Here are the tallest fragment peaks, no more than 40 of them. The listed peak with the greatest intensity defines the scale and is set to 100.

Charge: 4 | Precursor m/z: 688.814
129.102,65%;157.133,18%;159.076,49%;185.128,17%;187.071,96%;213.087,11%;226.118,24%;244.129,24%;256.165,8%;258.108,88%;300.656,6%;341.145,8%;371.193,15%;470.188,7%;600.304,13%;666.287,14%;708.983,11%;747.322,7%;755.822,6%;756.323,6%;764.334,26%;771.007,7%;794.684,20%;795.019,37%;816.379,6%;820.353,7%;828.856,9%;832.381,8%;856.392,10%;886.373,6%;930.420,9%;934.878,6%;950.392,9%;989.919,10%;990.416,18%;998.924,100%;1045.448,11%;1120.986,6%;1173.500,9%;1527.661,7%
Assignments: 600.304 -> y4, 300.656 -> y4++, 816.379 -> y6 +TD, 930.420 -> y7 +N, 1045.448 -> y8 +D, 1173.500 -> y9 +Q, 1527.661 -> y12 +PEQ, 764.334 -> y12++, 828.856 -> y13++ +E, 886.373 -> y14++ +D, 950.392 -> y16++ +GA, 998.924 -> y17++ +P, 666.287 -> y17+++, 708.983 -> y18+++ +K, 747.322 -> y19+++ +D, 771.007 -> y20+++ +A, 794.684 -> y21+++ +A, 832.381 -> y22+++ +L, 187.071 -> b2 +DA, 258.108 -> b3 +A, 371.193 -> b4 +L, 129.102 -> y1-H2O, 755.822 -> y12-NH3++, 989.919 -> y17-H2O++, 990.416 -> y17-NH3++, 159.076 -> a2, 157.133 -> internal AL-CO, 185.128 -> internal AL, 226.118 -> internal PGA, 244.129 -> internal DK, 256.165 -> internal AAL, 341.145 -> internal PGAD, 470.188 -> internal PGADE, 756.323 -> y12-NH3++ isotope, 795.019 -> y21+++ isotope
Best match: DAALAADKPGADEPEQQDNTDC[+57.0215]HRK
Confidence in the match: secure
PTMs: carbamidomethylation on C22
Monoisotopic mass: 2751.2154 Da
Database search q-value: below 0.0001
Source protein: Polycomb group RING finger protein 3 (LOC113499716, A0A7E5W787)
Protein positions: 108-132
Taxon: Trichoplusia ni

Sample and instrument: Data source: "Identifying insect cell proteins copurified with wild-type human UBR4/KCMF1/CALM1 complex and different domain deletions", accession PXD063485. The sample was sourced from Trichoplusia ni. Recorded for this sample: strain: High Five cells; material: purified recombinant human UBR4/KCMF1/CALM1 complex with copurified insect proteins; extract: HisTrap affinity and size-exclusion purification. Digestion of the proteins employed trypsin. Which instrument and fragmentation? Orbitrap Exploris 480 and HCD.